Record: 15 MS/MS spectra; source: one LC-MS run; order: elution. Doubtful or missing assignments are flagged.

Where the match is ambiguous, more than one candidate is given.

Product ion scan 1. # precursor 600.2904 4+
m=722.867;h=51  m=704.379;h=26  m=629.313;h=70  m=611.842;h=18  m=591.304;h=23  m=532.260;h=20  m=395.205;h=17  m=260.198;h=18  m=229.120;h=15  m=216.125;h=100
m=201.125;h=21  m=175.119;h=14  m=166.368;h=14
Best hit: DLVGHGVGPTMHEEPNVPHYGR, weak, 60% or another sequence or form, weak, 40%
Peak assignments: 175.119 -> y1 | 395.205 -> y3 | 532.260 -> y4 | 629.313 -> y5 | 229.120 -> b2 | 201.125 -> a2

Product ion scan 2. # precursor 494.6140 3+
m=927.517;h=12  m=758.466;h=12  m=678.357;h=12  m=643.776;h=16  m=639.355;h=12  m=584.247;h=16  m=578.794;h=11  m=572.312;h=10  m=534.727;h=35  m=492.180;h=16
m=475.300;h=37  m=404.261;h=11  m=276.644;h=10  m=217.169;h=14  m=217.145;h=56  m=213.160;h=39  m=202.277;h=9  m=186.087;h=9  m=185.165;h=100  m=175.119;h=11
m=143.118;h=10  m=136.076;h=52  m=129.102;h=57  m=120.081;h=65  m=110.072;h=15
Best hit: LVLINNHSLGM(ox)VR, strong, 90%
Peak assignments: 175.119 -> y1 | 678.357 -> y6 | 578.794 -> y10 2+ | 213.160 -> b2 | 185.165 -> a2 | 110.072 -> immonium H

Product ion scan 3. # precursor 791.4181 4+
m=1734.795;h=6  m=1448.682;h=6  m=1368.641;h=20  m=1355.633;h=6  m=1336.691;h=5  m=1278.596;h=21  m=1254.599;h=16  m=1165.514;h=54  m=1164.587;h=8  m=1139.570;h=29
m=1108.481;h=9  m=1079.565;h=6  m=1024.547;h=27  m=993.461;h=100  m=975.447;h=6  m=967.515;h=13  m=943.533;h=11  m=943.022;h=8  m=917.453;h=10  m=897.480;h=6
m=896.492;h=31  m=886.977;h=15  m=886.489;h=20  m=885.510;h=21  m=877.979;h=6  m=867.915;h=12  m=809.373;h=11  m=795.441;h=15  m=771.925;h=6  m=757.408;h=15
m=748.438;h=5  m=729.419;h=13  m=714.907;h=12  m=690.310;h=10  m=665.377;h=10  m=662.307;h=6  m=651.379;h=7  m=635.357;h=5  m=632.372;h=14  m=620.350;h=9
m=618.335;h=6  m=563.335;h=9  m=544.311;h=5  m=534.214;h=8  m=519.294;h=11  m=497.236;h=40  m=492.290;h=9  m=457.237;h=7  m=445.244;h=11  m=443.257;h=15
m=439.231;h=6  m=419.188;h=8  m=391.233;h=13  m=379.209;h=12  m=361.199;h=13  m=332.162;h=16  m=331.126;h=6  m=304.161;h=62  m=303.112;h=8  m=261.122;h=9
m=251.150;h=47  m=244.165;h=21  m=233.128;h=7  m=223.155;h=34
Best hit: HLQLAGHKPYALVGGATGLIGDPSFKDDER, strong, 90%
Peak assignments: 304.161 -> y2 | 419.188 -> y3 | 534.214 -> y4 | 662.307 -> y5 | 809.373 -> y6 | 993.461 -> y8 | 497.236 -> y8 2+ | 1108.481 -> y9 | 1165.514 -> y10 | 1278.596 -> y11 | 1448.682 -> y13 | 867.915 -> y17 2+ | 917.453 -> y18 2+ | 1139.570 -> y22 2+ | 251.150 -> b2 | 379.209 -> b3 | 492.290 -> b4 | 563.335 -> b5 | 620.350 -> b6 | 757.408 -> b7 | 885.510 -> b8 | 443.257 -> b8 2+ | 665.377 -> b12 2+ | 714.907 -> b13 2+ | 771.925 -> b15 2+ | 886.489 -> b18 2+ | 943.022 -> b19 2+ | 975.447 -> y8-H2O | 361.199 -> b3-H2O | 877.979 -> b18-NH3 2+ | 223.155 -> a2 | 729.419 -> a7 | 233.128 -> int PY-CO | 261.122 -> int PY | 332.162 -> int PYA | 445.244 -> int PYAL | 544.311 -> int PYALV | 690.310 -> int PSFKDD

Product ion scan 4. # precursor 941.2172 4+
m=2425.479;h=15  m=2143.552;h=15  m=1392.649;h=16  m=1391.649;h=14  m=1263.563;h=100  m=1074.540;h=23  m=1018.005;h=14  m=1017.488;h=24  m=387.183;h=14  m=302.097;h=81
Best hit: ADDLQETSSDIKQAILGNSITAVKPDNESSKEETK, weak, 60% or another sequence or form, weak, 40%
Peak assignments: 1263.563 -> y11 | 1391.649 -> y12 | 1017.488 -> y19 2+ | 302.097 -> b3 | 1392.649 -> y12 13C

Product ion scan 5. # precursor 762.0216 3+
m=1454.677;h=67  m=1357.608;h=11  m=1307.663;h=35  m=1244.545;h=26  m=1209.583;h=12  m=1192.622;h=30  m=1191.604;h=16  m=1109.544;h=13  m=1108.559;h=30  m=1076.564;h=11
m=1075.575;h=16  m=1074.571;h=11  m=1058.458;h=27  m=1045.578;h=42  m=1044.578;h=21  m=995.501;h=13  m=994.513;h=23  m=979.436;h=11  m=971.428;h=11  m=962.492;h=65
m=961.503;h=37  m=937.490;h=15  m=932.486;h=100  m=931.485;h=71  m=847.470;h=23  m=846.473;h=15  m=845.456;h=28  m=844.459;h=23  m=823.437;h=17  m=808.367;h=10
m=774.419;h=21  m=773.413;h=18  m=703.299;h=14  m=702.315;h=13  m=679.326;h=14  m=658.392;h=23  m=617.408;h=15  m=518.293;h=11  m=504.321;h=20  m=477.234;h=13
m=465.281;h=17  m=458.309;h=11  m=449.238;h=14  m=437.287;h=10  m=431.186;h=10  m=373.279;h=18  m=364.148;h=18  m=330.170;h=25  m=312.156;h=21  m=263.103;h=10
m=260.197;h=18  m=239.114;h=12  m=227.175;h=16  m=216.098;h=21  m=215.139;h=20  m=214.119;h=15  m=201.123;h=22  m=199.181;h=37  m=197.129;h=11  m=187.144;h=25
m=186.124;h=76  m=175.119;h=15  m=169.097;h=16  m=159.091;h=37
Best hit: NVTTNNWPLWSYEHMYTK, strong, 90%
Peak assignments: 679.326 -> y5 | 808.367 -> y6 | 971.428 -> y7 | 1058.458 -> y8 | 1244.545 -> y9 | 1357.608 -> y10 | 1454.677 -> y11 | 214.119 -> b2 | 1209.583 -> b10-NH3 | 186.124 -> a2 | 431.186 -> int TTNN | 159.091 -> immonium W
Looks chimeric with: IITHPNFNGNTLDNDIMLIK (3+), giving 227.175 -> b2 | 260.197 -> y2 | 373.279 -> y3 | 465.281 -> b4 | 504.321 -> y4 | 617.408 -> y5 | 846.473 -> y7 | 937.490 -> b8 | 961.503 -> y8 | 994.513 -> b9 | 1108.559 -> b10

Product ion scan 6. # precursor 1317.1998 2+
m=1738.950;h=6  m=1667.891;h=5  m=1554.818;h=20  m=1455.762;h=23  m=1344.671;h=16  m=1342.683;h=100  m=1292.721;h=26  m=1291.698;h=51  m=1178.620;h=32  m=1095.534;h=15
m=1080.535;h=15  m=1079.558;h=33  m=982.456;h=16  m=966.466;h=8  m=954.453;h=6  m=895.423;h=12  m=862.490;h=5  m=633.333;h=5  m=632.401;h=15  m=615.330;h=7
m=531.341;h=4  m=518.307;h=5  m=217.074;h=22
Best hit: FKNKDFDAIVIPGYYTETGLITK, very strong, 99%
Peak assignments: 531.341 -> y5 | 632.401 -> y6 | 862.490 -> y8 | 1342.683 -> y12 | 1455.762 -> y13 | 1554.818 -> y14 | 1738.950 -> y16 | 518.307 -> b4 | 633.333 -> b5 | 895.423 -> b7 | 966.466 -> b8 | 1079.558 -> b9 | 1178.620 -> b10 | 1291.698 -> b11 | 1080.535 -> b19 2+ | 615.330 -> b5-H2O

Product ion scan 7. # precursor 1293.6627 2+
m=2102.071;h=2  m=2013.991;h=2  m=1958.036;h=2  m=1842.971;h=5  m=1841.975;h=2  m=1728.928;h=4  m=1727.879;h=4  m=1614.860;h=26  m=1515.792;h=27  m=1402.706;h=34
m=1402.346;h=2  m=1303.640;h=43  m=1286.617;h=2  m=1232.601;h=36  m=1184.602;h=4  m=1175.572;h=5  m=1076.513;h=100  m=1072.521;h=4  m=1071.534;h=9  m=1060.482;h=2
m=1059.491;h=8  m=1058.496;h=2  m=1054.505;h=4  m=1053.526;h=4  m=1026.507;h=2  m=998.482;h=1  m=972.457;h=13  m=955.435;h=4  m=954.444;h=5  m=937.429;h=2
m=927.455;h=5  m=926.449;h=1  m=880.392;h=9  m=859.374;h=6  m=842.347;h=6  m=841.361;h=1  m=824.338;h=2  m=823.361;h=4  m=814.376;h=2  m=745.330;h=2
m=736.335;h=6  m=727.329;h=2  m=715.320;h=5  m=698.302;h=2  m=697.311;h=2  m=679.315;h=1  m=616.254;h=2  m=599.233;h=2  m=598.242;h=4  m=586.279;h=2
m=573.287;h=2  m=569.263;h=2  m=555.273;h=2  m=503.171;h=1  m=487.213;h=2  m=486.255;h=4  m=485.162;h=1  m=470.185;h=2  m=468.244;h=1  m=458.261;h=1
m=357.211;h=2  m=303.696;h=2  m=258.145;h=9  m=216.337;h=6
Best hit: SGLVESGDNIVIVAGVPVGSGGTNTMR, very strong, 99%
Peak assignments: 679.315 -> y6 | 736.335 -> y7 | 823.361 -> y8 | 880.392 -> y9 | 1076.513 -> y11 | 1175.572 -> y12 | 1232.601 -> y13 | 1303.640 -> y14 | 1402.706 -> y15 | 1515.792 -> y16 | 1614.860 -> y17 | 1841.975 -> y19 | 258.145 -> b3 | 357.211 -> b4 | 486.255 -> b5 | 573.287 -> b6 | 745.330 -> b8 | 859.374 -> b9 | 972.457 -> b10 | 1071.534 -> b11 | 1184.602 -> b12 | 1058.496 -> y11-H2O | 1059.491 -> y11-NH3 | 1286.617 -> y14-NH3 | 468.244 -> b5-H2O | 555.273 -> b6-H2O | 727.329 -> b8-H2O | 841.361 -> b9-H2O | 842.347 -> b9-NH3 | 954.444 -> b10-H2O | 955.435 -> b10-NH3 | 1053.526 -> b11-H2O | 1054.505 -> b11-NH3 | 458.261 -> a5

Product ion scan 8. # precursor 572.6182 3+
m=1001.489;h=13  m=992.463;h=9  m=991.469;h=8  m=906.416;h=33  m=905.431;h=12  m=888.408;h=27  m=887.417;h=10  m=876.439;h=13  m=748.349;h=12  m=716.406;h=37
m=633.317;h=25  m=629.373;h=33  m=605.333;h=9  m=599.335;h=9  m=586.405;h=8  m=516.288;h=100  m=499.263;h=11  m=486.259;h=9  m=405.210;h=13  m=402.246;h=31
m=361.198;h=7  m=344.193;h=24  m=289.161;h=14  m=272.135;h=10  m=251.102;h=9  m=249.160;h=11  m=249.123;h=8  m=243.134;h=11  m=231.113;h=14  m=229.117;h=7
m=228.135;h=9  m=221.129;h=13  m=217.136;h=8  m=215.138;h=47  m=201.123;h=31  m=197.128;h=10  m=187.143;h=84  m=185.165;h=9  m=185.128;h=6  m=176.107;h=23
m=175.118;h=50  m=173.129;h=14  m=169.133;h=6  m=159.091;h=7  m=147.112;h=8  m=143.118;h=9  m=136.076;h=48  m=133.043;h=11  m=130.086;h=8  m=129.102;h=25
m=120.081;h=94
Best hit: FTIYSLDC(cam)SLNLNR, very strong, 99%
Peak assignments: 175.118 -> y1 | 289.161 -> y2 | 402.246 -> y3 | 516.288 -> y4 | 629.373 -> y5 | 716.406 -> y6 | 876.439 -> y7 | 991.469 -> y8 | 249.123 -> b2 | 272.135 -> y2-NH3 | 499.263 -> y4-NH3 | 231.113 -> b2-H2O | 344.193 -> b3-H2O | 221.129 -> a2 | 173.129 -> int SL-CO | 201.123 -> int SL | 228.135 -> int LN | 229.117 -> int LD | 251.102 -> int YS | 120.081 -> immonium F | 133.043 -> immonium C(cam) | 136.076 -> immonium Y | 992.463 -> y8 13C
Looks chimeric with: TLEIAAVLGTNDITER (3+), giving 215.138 -> b2 | 405.210 -> y3 | 599.335 -> b6 | 633.317 -> y5 | 905.431 -> y8

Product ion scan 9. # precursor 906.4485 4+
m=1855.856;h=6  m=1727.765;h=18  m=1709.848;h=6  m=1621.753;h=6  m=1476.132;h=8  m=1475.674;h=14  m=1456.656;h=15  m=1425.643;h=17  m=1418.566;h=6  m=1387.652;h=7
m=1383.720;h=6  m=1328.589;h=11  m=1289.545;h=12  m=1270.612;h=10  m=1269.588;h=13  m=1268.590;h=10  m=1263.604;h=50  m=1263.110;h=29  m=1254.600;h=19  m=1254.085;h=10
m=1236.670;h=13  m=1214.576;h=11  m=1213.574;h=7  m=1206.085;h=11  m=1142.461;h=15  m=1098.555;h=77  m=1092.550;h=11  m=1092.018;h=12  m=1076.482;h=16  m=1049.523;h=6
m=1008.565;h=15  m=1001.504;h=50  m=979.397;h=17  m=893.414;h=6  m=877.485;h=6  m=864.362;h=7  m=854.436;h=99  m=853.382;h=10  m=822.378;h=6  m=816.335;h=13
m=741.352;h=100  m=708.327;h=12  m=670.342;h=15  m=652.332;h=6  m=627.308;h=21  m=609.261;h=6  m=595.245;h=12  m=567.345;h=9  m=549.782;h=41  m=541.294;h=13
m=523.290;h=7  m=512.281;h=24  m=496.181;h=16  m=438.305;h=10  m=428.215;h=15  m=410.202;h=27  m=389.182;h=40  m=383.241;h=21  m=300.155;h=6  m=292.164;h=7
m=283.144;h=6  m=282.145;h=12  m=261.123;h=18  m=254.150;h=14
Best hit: EGIQLEKPIVEFYYKNDDLDDPFINDEHVK, very strong, 99%
Peak assignments: 383.241 -> y3 | 512.281 -> y4 | 627.308 -> y5 | 741.352 -> y6 | 854.436 -> y7 | 1001.504 -> y8 | 1098.555 -> y9 | 549.782 -> y9 2+ | 1213.574 -> y10 | 1328.589 -> y11 | 893.414 -> y15 2+ | 300.155 -> b3 | 428.215 -> b4 | 541.294 -> b5 | 670.342 -> b6 | 1008.565 -> b9 | 1236.670 -> b11 | 1709.848 -> b14 | 1263.110 -> b21 2+ | 282.145 -> b3-H2O | 410.202 -> b4-H2O | 523.290 -> b5-H2O | 652.332 -> b6-H2O | 877.485 -> b8-H2O | 1254.085 -> b21-H2O 2+ | 1254.600 -> b21-NH3 2+ | 292.164 -> int YK | 438.305 -> int KPIV | 496.181 -> int NDEH | 1263.604 -> b21 2+ 13C

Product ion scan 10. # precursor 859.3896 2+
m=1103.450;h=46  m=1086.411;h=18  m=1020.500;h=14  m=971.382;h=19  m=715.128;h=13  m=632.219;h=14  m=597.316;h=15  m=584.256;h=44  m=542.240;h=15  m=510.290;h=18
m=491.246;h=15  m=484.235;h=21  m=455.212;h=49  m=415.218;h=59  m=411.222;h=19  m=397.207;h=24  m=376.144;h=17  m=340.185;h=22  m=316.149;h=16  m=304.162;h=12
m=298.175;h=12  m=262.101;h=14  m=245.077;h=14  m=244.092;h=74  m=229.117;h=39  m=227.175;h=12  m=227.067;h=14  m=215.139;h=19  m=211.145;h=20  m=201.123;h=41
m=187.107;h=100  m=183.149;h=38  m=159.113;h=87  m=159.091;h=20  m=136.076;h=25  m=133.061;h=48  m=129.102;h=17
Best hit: SVLDLSPLEDEGSNEN, strong, 90%
Peak assignments: 133.061 -> y1 | 262.101 -> y2 | 376.144 -> y3 | 1103.450 -> y10 | 187.107 -> b2 | 415.218 -> b4 | 244.092 -> y2-H2O | 245.077 -> y2-NH3 | 632.219 -> y6-NH3 | 1086.411 -> y10-NH3 | 397.207 -> b4-H2O | 510.290 -> b5-H2O | 597.316 -> b6-H2O | 159.113 -> a2 | 183.149 -> int PL-CO | 201.123 -> int LS | 211.145 -> int PL | 229.117 -> int LD | 298.175 -> int LSP | 316.149 -> int DLS | 340.185 -> int PLE | 455.212 -> int PLED | 584.256 -> int PLEDE

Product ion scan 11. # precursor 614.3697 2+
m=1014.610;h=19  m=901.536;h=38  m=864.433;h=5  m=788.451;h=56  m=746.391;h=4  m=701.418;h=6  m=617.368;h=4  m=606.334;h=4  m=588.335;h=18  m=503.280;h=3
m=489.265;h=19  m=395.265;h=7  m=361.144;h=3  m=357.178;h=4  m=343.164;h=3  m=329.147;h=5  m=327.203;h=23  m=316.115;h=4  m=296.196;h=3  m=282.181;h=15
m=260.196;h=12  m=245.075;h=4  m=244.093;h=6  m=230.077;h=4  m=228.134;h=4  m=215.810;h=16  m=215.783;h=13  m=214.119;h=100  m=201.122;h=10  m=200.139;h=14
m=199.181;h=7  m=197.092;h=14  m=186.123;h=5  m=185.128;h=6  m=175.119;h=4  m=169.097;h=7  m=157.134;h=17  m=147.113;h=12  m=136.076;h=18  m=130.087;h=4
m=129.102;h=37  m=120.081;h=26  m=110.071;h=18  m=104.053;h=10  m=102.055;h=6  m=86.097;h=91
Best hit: VNLLSLVNDLK, very strong, 99%
Peak assignments: 147.113 -> y1 | 260.196 -> y2 | 489.265 -> y4 | 588.335 -> y5 | 701.418 -> y6 | 788.451 -> y7 | 901.536 -> y8 | 1014.610 -> y9 | 214.119 -> b2 | 327.203 -> b3 | 129.102 -> y1-H2O | 130.087 -> y1-NH3 | 197.092 -> b2-NH3 | 186.123 -> a2 | 200.139 -> int NL-CO | 201.122 -> int LS | 228.134 -> int NL | 230.077 -> int ND | 329.147 -> int VND | 343.164 -> int NDL | 86.097 -> immonium L/I

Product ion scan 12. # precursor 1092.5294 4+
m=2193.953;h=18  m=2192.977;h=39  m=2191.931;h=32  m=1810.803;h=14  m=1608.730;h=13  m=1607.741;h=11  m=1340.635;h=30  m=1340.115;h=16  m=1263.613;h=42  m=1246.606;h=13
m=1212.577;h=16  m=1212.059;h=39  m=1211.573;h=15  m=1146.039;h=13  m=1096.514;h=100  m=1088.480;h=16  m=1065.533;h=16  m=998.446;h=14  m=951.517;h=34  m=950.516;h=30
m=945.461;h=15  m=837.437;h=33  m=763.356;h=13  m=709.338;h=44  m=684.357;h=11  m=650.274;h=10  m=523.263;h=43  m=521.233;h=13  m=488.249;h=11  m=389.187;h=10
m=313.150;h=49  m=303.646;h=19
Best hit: SATNFEITVSNVPNTISGIMVPVWSDQNGQDDIKWYNAR, weak, 45% or SATNFELTVSNVPNTISGIMVPVWSDQNGQDDIKWYNAR, weak, 45%
The sequence fits with Ile and with Leu.
Peak assignments under the best match: 523.263 -> y4 | 709.338 -> y5 | 837.437 -> y6 | 950.516 -> y7 | 1065.533 -> y8 | 1607.741 -> y13 | 998.446 -> y16 2+ | 1096.514 -> y18 2+ | 1146.039 -> y19 2+ | 1211.573 -> y20 2+ | 1340.115 -> y23 2+ | 521.233 -> b5 | 650.274 -> b6 | 763.356 -> b7 | 1263.613 -> b12 | 945.461 -> b9-H2O | 1246.606 -> b12-NH3 | 313.150 -> int PNT | 951.517 -> y7 13C | 1608.730 -> y13 13C

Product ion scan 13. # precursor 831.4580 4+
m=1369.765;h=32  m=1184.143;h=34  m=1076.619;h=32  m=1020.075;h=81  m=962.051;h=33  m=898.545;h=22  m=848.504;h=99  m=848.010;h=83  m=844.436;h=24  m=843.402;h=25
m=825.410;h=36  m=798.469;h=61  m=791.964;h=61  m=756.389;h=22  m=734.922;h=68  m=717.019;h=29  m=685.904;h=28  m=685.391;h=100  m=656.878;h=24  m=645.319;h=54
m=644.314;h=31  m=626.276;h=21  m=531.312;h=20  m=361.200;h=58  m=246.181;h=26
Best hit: QALSDAGLSLSEIDEVILVGGSTRIPAVVDAVK, strong, 90%
Peak assignments: 246.181 -> y2 | 531.312 -> y5 | 798.469 -> y8 | 656.878 -> y13 2+ | 1369.765 -> y14 | 685.391 -> y14 2+ | 734.922 -> y15 2+ | 848.010 -> y17 2+ | 962.051 -> y19 2+ | 1184.143 -> y23 2+ | 756.389 -> b8 | 626.276 -> b7-NH3 | 825.410 -> b9-H2O

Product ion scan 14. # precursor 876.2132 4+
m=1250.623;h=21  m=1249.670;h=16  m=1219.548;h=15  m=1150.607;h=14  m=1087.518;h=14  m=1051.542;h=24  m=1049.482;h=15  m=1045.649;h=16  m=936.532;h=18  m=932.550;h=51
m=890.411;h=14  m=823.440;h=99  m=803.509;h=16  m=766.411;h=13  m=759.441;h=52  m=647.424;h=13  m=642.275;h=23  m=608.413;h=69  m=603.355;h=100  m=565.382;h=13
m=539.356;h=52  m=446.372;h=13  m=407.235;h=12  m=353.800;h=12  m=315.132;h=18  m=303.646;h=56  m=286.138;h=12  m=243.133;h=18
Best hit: AKVPVIPGSDGEVFTAQEALEIAQDIGYPVM(ox)LK, strong, 90%
Peak assignments: 407.235 -> y3 | 603.355 -> y5 | 766.411 -> y6 | 823.440 -> y7 | 936.532 -> y8 | 1051.542 -> y9 | 1250.623 -> y11 | 608.413 -> b6 | 1150.607 -> b12 | 1249.670 -> b13 | 539.356 -> y5-CH4SO | 759.441 -> y7-CH4SO | 243.133 -> int LE | 286.138 -> int GEV | 315.132 -> int AQD

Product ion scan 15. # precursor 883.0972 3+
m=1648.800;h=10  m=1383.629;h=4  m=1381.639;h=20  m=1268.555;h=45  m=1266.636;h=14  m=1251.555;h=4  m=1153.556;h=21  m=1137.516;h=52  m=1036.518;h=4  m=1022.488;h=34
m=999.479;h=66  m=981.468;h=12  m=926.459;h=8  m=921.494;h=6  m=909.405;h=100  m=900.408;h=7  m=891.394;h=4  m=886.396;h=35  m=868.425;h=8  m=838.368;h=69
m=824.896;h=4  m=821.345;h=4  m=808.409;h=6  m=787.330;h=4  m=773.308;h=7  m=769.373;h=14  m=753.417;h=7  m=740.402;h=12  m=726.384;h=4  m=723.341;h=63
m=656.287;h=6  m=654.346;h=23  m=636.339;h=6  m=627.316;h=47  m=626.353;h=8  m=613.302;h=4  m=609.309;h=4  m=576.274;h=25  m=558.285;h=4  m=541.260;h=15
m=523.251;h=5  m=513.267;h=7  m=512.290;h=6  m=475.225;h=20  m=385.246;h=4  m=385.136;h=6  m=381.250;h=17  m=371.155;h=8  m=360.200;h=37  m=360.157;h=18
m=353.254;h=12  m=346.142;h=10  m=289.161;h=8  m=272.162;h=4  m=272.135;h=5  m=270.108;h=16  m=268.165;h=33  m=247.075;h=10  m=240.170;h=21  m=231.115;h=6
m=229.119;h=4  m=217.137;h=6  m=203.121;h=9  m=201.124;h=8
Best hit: VMDPGDTGLLPGILMDIADFTDANR, very strong, 99%
Peak assignments: 289.161 -> y2 | 360.200 -> y3 | 475.225 -> y4 | 576.274 -> y5 | 723.341 -> y6 | 838.368 -> y7 | 909.405 -> y8 | 1022.488 -> y9 | 1137.516 -> y10 | 1268.555 -> y11 | 1381.639 -> y12 | 1648.800 -> y15 | 824.896 -> y15 2+ | 231.115 -> b2 | 346.142 -> b3 | 773.308 -> b8 | 886.396 -> b9 | 999.479 -> b10 | 1153.556 -> b12 | 1266.636 -> b13 | 272.135 -> y2-NH3 | 821.345 -> y7-NH3 | 891.394 -> y8-H2O | 981.468 -> b10-H2O | 203.121 -> a2 | 201.124 -> int DI-CO | 229.119 -> int DI | 247.075 -> int MD | 268.165 -> int LPG | 270.108 -> int DPG | 272.162 -> int TGL | 360.157 -> int LMD | 371.155 -> int PGDT | 381.250 -> int GLLP | 385.136 -> int DPGD | 385.246 -> int TGLL | 512.290 -> int PGILM | 541.260 -> int PGDTGL | 627.316 -> int PGILMD

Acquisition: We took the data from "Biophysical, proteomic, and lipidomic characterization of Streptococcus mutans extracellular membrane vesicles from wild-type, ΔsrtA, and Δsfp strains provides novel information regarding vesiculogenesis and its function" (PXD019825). Sampled organism(s): Streptococcus mutans serotype C. Recorded for this sample: material: cytoplasmic membrane; medium: Terleckyj defined medium; genotype: srtA deletion. Digestion of the proteins employed trypsin. Data were collected on Q Exactive HF.